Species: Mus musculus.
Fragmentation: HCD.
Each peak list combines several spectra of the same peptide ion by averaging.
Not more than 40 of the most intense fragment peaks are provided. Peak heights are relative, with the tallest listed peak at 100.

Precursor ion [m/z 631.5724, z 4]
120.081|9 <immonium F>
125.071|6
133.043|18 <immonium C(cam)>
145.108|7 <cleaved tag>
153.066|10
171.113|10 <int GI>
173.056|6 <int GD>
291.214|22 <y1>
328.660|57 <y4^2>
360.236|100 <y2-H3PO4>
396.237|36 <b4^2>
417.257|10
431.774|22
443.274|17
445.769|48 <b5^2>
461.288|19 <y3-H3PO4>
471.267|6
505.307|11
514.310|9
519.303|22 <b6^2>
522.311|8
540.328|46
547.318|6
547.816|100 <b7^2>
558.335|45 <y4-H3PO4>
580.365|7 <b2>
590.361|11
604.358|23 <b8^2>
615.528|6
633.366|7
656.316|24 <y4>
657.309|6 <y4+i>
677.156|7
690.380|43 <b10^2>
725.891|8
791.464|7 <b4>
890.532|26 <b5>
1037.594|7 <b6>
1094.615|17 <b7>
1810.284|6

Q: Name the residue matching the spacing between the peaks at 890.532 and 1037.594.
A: That is a gap of 147.062, so it matches phenylalanine (F) (residue mass 147.068).

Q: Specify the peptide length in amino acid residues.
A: 18 amino acid residues.

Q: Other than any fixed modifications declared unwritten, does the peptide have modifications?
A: Yes, modified as follows: an iTRAQ 4-plex tag on the N-terminus, an iTRAQ 4-plex tag on K1, carbamidomethylation on C11, phosphorylation on S17 and an iTRAQ 4-plex tag on K18.

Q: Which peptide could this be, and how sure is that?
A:
  [iTRAQ4plex]-K[iTRAQ4plex]YPNVFGIGDC[Carbamidomethyl]TNLPTS[Phospho]K[iTRAQ4plex] | almost certain, 98%